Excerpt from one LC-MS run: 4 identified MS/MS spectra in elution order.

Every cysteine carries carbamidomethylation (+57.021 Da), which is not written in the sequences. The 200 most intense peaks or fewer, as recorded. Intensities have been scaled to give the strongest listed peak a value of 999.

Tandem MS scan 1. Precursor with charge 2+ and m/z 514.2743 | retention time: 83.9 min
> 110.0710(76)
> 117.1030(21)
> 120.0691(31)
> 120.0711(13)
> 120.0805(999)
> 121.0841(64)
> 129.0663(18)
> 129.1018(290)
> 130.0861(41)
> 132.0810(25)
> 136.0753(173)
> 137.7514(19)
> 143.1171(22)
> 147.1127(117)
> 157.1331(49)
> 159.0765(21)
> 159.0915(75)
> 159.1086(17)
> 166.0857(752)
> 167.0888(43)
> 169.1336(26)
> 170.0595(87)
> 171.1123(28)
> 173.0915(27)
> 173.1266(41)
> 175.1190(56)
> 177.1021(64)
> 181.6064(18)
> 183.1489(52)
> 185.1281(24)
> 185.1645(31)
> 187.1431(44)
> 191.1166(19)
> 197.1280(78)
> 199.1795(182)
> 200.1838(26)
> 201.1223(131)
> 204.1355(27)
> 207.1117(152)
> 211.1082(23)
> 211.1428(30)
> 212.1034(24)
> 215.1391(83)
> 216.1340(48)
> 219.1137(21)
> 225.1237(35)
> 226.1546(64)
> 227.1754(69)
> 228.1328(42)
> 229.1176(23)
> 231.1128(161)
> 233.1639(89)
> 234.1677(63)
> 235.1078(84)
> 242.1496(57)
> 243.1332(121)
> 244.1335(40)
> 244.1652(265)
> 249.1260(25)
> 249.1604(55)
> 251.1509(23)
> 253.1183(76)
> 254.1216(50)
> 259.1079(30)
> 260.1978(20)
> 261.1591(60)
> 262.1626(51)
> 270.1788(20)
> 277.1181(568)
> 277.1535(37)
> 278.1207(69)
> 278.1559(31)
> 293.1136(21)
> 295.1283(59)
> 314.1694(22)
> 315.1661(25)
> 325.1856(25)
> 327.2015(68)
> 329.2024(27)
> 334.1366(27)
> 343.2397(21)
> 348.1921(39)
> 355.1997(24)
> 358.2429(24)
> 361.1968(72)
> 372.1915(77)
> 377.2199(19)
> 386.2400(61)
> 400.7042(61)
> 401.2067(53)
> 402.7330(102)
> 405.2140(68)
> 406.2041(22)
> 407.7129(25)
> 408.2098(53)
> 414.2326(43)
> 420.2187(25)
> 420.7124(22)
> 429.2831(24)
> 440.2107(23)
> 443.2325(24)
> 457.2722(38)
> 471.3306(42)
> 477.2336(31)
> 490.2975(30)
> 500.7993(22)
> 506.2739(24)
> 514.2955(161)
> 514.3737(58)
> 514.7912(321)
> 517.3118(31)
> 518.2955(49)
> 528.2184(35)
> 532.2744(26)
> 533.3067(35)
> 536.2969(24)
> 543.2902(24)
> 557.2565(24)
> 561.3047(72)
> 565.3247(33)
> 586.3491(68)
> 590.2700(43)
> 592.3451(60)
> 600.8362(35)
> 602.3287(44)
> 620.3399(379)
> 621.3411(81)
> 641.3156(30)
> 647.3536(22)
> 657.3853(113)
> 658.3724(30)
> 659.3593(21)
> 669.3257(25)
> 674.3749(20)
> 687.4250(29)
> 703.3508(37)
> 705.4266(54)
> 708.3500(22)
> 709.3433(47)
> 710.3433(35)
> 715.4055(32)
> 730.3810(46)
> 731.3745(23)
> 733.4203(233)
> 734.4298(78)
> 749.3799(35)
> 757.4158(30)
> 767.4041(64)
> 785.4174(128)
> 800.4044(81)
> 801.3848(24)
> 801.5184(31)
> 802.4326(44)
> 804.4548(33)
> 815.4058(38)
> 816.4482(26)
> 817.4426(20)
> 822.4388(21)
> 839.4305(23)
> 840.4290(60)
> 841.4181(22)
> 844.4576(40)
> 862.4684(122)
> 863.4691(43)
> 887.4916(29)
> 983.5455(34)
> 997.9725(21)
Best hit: SKGIAYIEF
Probability correct: 0.99
Peaks accounted for:
F immonium	120.08
F immonium M+1	121.08
Y immonium	136.08
internal GI-CO	143.12
internal IA-CO	157.13
y1+	166.09
y1+ M+1	167.09
internal GI	171.11
internal IA	185.13
internal AY-CO	207.11
internal IE-CO	215.14
b2+	216.13
internal IE-H2O	225.12
internal AY	235.11
internal GIA	242.15
internal IE	243.13
internal YI-CO	249.16
y2-H2O+	277.12
internal YI	277.15
y2-H2O+ M+1	278.12
y2+	295.13
internal IAY	348.19
a4+	358.24
b4+	386.24
internal GIAY	405.21
y3+	408.21
a5+	429.28
b5+	457.27
internal AYIE	477.23
a6+	592.35
b6-H2O+	602.33
b6+	620.34
b6+ M+1	621.34
a7+	705.43
b7-H2O+	715.41
b7+	733.42
b7+ M+1	734.43
b8-H2O+	844.46
b8+	862.47
b8+ M+1	863.47

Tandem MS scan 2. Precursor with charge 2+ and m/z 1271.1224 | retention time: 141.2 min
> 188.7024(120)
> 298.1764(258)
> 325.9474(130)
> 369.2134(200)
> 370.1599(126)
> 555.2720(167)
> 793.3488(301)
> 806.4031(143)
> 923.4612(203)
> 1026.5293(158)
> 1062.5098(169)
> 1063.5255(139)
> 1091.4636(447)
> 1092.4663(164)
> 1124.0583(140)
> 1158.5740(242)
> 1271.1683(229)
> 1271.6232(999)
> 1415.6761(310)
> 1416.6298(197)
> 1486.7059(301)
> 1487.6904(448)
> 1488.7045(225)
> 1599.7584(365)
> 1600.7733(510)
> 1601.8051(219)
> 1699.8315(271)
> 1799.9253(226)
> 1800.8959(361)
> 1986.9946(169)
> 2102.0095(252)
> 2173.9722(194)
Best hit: TPVAADWTVLAEEMGFEYLEIR selected as M+1
Probability correct: 0.90
Peaks accounted for:
b3+	298.18
b4+	369.21
b6+	555.27
b9-H2O+	923.46
y8+	1026.53
y11+	1415.68
y12+	1486.71
y13+	1599.76
y13+ M+1	1600.77
y15+	1799.93

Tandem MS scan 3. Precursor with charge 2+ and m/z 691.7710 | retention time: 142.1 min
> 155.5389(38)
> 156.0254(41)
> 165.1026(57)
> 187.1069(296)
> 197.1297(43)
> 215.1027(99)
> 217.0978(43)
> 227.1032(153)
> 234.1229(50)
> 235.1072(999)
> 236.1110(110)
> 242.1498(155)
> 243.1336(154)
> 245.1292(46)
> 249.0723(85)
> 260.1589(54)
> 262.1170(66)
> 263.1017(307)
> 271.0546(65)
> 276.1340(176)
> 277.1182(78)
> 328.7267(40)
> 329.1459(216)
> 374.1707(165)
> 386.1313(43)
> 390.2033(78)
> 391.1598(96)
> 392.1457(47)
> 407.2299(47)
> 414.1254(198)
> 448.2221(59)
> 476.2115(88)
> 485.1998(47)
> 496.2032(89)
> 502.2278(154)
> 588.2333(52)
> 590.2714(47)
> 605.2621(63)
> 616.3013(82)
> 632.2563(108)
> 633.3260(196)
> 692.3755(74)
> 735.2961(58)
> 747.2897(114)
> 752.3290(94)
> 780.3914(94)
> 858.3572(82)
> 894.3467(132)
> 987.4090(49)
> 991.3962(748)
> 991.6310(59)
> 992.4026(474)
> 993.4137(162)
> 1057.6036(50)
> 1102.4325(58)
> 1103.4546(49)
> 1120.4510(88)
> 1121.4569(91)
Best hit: DFEPFDFTLDD with a sodium ion in place of a proton (+21.982 Da); the site is not settled
Probability correct: 0.90
Peaks accounted for:
y1+	156.03
internal EP	227.10
a2+	235.11
a2+ M+1	236.11
internal PF	245.13
b2+	263.10
y2+	271.05
internal FE	277.12
internal FEP	374.17
b3+	392.15
y5+	632.26
y6+	747.29
y7+	894.35
y8+	991.40
y8+ M+1	992.40
y8+ M+2	993.41
y9-H2O+	1102.43
y9+	1120.45
y9+ M+1	1121.46

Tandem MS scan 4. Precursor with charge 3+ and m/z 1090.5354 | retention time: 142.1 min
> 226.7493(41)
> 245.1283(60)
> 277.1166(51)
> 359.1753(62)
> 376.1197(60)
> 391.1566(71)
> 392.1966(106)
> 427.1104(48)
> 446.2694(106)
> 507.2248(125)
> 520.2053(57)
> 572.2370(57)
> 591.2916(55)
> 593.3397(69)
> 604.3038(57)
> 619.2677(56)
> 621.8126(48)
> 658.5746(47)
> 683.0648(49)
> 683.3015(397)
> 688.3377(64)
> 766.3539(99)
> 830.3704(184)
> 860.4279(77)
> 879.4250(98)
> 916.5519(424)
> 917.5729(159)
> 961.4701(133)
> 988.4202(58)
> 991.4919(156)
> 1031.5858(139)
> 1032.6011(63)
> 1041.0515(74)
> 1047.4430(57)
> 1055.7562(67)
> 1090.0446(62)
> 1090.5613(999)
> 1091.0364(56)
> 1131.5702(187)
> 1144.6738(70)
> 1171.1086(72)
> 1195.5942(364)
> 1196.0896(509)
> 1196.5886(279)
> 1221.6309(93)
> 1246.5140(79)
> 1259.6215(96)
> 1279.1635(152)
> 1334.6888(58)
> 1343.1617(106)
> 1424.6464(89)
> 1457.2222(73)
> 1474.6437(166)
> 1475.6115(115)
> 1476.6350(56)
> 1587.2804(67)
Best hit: FEFQDVIPPDDFLTSDEELDPILFGTLR selected as M+1
Probability correct: 0.90
Peaks accounted for:
b2+	277.12
y4+	446.27
internal EFQD	520.21
internal PPDDF	572.24
y5+	593.34
b6+	766.35
b7+	879.43
y8+	916.55
y9+	1031.59
y10+	1144.67
y21++	1195.59
y21++ M+1	1196.09
y21++ M+2	1196.59

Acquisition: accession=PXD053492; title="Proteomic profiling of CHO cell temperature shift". The sample comes from Cricetulus griseus. Sample conditions: strain: CHO-K1 (monoclonal antibody producing); material: cells; medium: SFM-II; treatment: 37 °C (no shift). The peptides come from proteins digested with trypsin. The mass spectrometer used was Orbitrap Eclipse, with HCD as the fragmentation method.